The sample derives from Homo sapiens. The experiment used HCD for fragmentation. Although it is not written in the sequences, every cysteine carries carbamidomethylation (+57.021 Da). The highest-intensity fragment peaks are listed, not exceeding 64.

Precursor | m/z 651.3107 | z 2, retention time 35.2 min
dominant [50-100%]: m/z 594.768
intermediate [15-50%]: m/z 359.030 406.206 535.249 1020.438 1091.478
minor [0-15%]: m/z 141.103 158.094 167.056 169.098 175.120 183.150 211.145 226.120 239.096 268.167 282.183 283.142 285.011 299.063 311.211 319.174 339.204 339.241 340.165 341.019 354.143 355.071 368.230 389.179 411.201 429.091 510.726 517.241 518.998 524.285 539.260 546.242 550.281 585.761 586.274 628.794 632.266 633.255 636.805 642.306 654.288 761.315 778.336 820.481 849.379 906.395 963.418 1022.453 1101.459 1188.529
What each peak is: y(1) +R 175.120 | y(3) +GS 319.174 | y(4) +S 406.206 | y(5) +E 535.249 | y(7) +QD 778.336 | y(8) +A 849.379 | y(9) +G 906.395 | y(10) +G 963.418 | y(11) +G 1020.438 | y(11)++ 510.726 | y(12) +A 1091.478 | y(12)++ 546.242 | y(13) +P 1188.529 | y(13)++ 594.768 | b(2) +LP 211.145 | b(3) +A 282.183 | b(4) +G 339.204 | b(7) +GGA 524.285 | y(1)-NH3 158.094 | y(4)-NH3 389.179 | y(5)-H2O 517.241 | y(6)-H2O 632.266 | y(6)-NH3 633.255 | y(7)-NH3 761.315 | y(13)-H2O++ 585.761 | b(12)-H2O 1022.453 | a(2) 183.150 | a(4) 311.211 | precursor-H2O++ 642.306 | int. PA-CO 141.103 | int. PA 169.098 | int. PAG 226.120 | int. PAGG 283.142 | int. PAGGG 340.165 | int. PAGGGA 411.201
Peptide call: LPAGGGAQDESGSR
Confidence in the match: confident
Close rivals: nothing close
Mods: none | Cleavages seen: 11 of 13 | Precursor neutral mass: 1300.607 Da